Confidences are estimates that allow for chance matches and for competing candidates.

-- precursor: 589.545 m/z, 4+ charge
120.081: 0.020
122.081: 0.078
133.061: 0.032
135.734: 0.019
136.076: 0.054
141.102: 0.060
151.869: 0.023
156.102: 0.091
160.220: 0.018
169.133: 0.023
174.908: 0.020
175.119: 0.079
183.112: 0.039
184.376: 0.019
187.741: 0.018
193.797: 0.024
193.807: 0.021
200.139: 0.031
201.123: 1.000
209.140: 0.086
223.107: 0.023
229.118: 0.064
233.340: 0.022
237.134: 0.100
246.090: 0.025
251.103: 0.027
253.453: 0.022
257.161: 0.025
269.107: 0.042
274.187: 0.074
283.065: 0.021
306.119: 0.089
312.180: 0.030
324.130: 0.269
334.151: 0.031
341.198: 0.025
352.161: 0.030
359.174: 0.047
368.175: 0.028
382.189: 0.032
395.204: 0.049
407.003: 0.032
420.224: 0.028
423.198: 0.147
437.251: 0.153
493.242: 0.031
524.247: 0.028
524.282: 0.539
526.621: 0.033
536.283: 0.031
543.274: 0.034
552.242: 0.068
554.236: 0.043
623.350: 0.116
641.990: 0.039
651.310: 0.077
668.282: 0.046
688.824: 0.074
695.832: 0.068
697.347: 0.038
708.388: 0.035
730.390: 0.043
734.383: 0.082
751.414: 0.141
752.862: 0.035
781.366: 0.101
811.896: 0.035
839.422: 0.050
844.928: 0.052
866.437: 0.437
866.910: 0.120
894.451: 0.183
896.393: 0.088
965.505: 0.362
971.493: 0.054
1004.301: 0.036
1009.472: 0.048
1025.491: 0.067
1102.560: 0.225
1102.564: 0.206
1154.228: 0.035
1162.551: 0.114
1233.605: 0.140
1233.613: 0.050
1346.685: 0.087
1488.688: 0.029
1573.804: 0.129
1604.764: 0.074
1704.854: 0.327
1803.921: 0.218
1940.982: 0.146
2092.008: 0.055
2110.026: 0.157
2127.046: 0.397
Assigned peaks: imm(Y) 136.076 | y1 175.119 | a2 201.123 | int HV-CO 209.140 | int SY-CO 223.107 | b2 229.118 | int HV 237.134 | int MN 246.090 | int SY 251.103 | y2-NH3 257.161 | int MH 269.107 | y2 274.187 | int GEH-H2O 306.119 | y5++ 312.180 | int GEH 324.130 | int HVD 352.161 | int MNL 359.174 | int HVM 368.175 | int LMH 382.189 | y3-NH3 420.224 | int GEHV 423.198 | y3 437.251 | a5 524.247 | y4 524.282 | y9-NH3++ 543.274 | b5 552.242 | y5 623.350 | b6 651.310 | b12++ 695.832 | y12++ 730.390 | y6-NH3 734.383 | y6 751.414 | y7 866.437 | b15++ 866.910 | b8 896.393 | y8 965.505 | b9 1009.472 | y9 1102.564 | y10 1233.605 | y11 1346.685 | y13 1573.804 | b14 1604.764 | y14 1704.854 | y15 1803.921 | y16 1940.982 | y18-NH3 2110.026 | y18 2127.046
What it could be:
  DIGEHVMNLLMHVDQVSYVR, 99%
Mods: none | Calculated mass: 2354.1511 Da | Cleavages seen: 17 of 19 | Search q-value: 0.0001 | From protein: Transcriptional repressor NrdR (nrdR, P67315) | Location: 107-126 | Taxon: Staphylococcus aureus | Neutral mass: 2354.151 Da | Order not shown by the fragments: D1-I2, G3-E4

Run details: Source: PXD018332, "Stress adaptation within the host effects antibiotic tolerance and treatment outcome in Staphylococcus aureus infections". The sample material stems from Staphylococcus aureus. Sample conditions: extract: insoluble protein fraction, trypsin digest. The proteins underwent trypsin digestion. The peptides were measured on Q Exactive.